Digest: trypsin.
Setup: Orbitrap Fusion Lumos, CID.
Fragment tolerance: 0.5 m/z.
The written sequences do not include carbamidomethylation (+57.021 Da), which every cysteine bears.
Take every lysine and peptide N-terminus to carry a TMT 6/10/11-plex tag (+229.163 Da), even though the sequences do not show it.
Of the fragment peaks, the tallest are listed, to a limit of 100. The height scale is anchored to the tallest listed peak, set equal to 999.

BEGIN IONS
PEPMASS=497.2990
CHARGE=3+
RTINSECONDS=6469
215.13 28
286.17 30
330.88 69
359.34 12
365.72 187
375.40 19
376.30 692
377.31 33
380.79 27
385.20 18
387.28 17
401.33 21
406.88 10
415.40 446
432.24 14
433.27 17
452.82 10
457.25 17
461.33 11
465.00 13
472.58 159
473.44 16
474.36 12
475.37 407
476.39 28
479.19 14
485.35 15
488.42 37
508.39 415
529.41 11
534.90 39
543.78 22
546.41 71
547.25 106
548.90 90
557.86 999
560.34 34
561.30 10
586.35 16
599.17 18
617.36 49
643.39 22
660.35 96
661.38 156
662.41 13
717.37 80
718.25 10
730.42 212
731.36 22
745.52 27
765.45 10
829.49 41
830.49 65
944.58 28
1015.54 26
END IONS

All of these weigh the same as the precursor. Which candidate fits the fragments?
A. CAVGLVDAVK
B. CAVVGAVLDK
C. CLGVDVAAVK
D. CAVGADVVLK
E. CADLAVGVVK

Answer: A

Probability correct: 99%
Interpreted peaks:
376.30,y1+ +K
475.37,y2+ +V
546.41,y3+ +A
661.38,y4+ +D
380.79,y5++ +V
560.34,b3+ +CAV
617.36,b4+ +G
730.42,b5+ +L
365.72,b5++
829.49,b6+ +V
415.40,b6++
944.58,b7+ +D
472.58,b7++
1015.54,b8+ +A
508.39,b8++
557.86,b9++ +V
643.39,y4-H2O+
548.90,b9-H2O++
377.31,y1+ M+1
476.39,y2+ M+1
561.30,b3+ M+1
662.41,y4+ M+1
731.36,b5+ M+1